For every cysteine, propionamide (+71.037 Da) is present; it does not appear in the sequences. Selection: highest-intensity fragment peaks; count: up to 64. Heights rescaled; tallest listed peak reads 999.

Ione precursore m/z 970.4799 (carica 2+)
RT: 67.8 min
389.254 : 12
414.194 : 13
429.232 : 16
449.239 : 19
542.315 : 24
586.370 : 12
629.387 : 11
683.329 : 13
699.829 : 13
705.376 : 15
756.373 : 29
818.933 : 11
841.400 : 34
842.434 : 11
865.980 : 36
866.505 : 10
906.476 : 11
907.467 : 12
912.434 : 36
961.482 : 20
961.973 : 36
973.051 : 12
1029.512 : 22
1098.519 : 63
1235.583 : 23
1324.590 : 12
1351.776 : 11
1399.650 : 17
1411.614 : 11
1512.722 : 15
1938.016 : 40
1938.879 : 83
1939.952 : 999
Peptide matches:
- ESLVLYHWTQSFSSQK (90%)
Mods: none | Formula: C89H130N22O27 | Precursor mass error: -1.2 ppm | Matched intensity: 77% | Cleavages seen: 7 of 15 | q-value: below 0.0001 | Organism: Homo sapiens | Residues the ladder does not order: E1-V4, T9-Q10, S11-F12, S13-K16
Assigned peaks: 449.239 y4+ | 683.329 y6+ | 912.434 y8+ | 1098.519 y9+ | 1235.583 y10+ | 699.829 y11++ | 756.373 y12++ | 429.232 b4+ | 542.315 b5+ | 705.376 b6+ | 842.434 b7+ | 961.482 parent-H2O++ | 961.973 parent-NH3++ | 1939.952 parent+

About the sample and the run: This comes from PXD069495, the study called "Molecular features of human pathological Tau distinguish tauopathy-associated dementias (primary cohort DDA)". Sample origin: Homo sapiens. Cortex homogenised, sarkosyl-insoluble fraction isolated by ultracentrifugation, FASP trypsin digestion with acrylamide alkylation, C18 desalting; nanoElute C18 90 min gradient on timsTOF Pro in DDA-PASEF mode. Sample conditions: material: cerebral cortex; clinical group: chronic traumatic encephalopathy; extract: sarkosyl-insoluble fraction. Digestion of the proteins employed trypsin. Mass spectrometer: timsTOF Pro.